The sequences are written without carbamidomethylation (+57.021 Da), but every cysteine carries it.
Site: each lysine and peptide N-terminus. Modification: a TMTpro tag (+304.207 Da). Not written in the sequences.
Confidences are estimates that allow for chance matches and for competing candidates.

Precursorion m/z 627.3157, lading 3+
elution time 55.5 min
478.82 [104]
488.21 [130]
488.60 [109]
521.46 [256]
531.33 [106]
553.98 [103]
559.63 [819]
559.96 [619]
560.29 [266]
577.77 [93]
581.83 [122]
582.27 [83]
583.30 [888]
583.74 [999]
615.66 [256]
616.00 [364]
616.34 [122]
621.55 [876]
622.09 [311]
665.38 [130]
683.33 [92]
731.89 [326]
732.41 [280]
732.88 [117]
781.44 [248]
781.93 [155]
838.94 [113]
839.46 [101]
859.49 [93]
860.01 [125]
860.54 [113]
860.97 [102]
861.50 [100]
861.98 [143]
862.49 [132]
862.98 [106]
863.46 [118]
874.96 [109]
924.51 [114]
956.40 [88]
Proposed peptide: GSFSIQHTYHVDAN [near certain]
Modifications: only the fixed ones; Monoisotopic mass: 1878.9185 Da; Precursor error: +3.6 ppm; Bonds covered: 8 of 13; Measured neutral mass: 1878.925 Da; Termini: one end was not made by the enzyme; Order not shown by the fragments: G1-S4, I5-Q6, Y9-H10
Explained peaks: 478.82 = y8^2 | 531.33 = b7^2 | 559.63 = b12^3 | 581.83 = b8^2 | 583.74 = b13^3 | 621.55 = prec-18^3 | 665.38 = b4-18 | 683.33 = b4 | 731.89 = b10^2 | 781.44 = b11^2 | 838.94 = b12^2 | 924.51 = b6 | 956.40 = y8

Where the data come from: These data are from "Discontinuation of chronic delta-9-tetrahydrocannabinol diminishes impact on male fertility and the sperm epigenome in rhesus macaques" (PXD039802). This one is from Macaca mulatta. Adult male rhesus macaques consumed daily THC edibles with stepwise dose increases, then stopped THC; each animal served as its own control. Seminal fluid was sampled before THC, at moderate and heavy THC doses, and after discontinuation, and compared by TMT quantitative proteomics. Conditions of this sample: run type: fraction series; material: seminal fluid; mixed conditions: pre-THC, moderate THC, heavy THC and post-discontinuation samples plus pooled reference. Proteolytic enzyme: trypsin. The peptides were measured on Orbitrap Fusion. Fragment tolerance: 0.5 m/z.